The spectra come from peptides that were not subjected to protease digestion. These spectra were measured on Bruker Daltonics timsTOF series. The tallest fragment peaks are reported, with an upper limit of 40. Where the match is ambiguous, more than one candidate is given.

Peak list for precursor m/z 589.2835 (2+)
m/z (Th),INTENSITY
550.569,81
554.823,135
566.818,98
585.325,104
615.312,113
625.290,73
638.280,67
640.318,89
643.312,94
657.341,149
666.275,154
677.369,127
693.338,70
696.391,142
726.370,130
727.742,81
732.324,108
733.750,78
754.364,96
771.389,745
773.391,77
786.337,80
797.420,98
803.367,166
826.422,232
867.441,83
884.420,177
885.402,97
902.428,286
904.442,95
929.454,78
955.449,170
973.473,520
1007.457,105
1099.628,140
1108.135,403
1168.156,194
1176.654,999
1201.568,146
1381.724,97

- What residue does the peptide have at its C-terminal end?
  Tryptophan (W).

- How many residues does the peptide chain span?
  Residues: 10.

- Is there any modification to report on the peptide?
  None.

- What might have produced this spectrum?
  GLKETQNMAW (99%)

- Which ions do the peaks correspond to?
  b7 = 771.389; b9 = 973.473; b8 = 902.428; b8-H2O = 884.420; b9-H2O = 955.449; b6 = 657.341; y6-H2O = 732.324; y8 = 1007.457; b8-NH3 = 885.402; b7-NH3 = 754.364; b6-NH3 = 640.318

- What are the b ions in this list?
  b6, b7, b8 and b9.

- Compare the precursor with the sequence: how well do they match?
  Since the calculated m/z is 589.2871, the error works out to -6.2 ppm.

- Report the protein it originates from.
  Mitochondrial import inner membrane translocase subunit Tim23B (TIMM23B, Q5SRD1), residues 99 to 108; the same sequence is also encoded elsewhere (other genes: 1).

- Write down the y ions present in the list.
  y8.